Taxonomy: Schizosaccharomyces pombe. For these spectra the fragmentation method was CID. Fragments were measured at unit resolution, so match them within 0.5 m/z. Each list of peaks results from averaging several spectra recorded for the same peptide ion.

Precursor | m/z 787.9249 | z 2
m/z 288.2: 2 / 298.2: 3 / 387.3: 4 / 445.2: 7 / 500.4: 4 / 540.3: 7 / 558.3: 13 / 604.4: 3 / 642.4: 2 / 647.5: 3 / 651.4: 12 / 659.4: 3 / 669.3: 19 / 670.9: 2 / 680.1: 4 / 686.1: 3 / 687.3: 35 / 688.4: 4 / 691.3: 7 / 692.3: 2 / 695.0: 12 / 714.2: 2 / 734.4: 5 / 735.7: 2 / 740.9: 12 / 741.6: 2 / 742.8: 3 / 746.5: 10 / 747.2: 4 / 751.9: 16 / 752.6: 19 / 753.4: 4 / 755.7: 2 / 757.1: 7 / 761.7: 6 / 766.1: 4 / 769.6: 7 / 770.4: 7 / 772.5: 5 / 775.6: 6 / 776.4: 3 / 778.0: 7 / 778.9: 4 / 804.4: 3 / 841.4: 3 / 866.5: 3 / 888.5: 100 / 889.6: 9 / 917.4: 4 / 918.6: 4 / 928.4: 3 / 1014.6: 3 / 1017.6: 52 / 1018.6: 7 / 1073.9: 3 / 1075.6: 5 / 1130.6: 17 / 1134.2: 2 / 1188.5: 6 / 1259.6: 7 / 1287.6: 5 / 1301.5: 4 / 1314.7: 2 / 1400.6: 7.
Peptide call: DTVEIEPGSFIVIR (0.99)
Theoretical neutral mass: 1573.8352 Da
Matched intensity: 59%
Protein: Iron transport multicopper oxidase fio1 (fio1, Q09920)
Species: Schizosaccharomyces pombe
Order not fixed by the main ion series: D1-E4, P7-G8
Fragment matches: b3-H2O 298.2, y3 387.3, b4 445.2, y4 500.4, b5-H2O 540.3, b5 558.3, y5 647.5, a6 659.4, b6-H2O 669.3, b6 687.3, b6 iso1 688.4, y6 734.4, b8 841.4, y8 888.5, y8 iso1 889.6, b9 928.4, y9 1017.6, y9 iso1 1018.6, b10 1075.6, y10 1130.6, b11 1188.5, b12 1287.6, b13 1400.6